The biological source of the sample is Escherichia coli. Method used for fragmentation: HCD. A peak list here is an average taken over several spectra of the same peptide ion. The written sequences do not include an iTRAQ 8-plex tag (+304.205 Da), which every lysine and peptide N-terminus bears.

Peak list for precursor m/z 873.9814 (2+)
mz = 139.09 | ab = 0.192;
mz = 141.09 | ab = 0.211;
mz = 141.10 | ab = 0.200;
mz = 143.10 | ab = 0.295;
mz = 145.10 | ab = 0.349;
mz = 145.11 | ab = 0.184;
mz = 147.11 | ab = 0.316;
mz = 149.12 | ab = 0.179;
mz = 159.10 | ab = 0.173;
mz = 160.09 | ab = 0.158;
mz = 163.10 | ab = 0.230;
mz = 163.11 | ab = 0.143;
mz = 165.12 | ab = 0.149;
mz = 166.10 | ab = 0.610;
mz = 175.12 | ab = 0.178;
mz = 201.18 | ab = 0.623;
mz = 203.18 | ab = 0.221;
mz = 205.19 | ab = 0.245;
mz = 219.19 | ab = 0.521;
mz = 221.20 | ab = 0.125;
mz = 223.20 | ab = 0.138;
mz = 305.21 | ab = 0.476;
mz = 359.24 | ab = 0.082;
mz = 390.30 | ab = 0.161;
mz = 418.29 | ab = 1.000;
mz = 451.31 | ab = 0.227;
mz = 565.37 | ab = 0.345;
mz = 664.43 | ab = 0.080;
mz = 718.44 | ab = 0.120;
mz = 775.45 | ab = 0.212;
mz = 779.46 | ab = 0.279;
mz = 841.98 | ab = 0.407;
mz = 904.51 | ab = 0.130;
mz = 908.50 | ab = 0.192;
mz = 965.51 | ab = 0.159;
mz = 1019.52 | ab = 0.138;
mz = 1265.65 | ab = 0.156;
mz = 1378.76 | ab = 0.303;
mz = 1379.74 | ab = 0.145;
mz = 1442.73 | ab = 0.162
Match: IFVDEGPSM(ox)K
Certainty: almost certain, 99%
Mods: oxidation on M9 | Formula: C64[13C]14H127N17[15N]2O23S | Explained intensity: 40% | Bond coverage: 7 of 9 | Species: Escherichia coli
Annotation:
tag ion: 305.21
a1: 390.30
b1: 418.29
y1: 451.31
b2: 565.37
b3: 664.43
y4-CH4SO: 718.44
y5-CH4SO: 775.45
b4: 779.46
parent-CH4SO²⁺: 841.98
y6-CH4SO: 904.51
b5: 908.50
b6: 965.51
y7-CH4SO: 1019.52
y9-CH4SO: 1265.65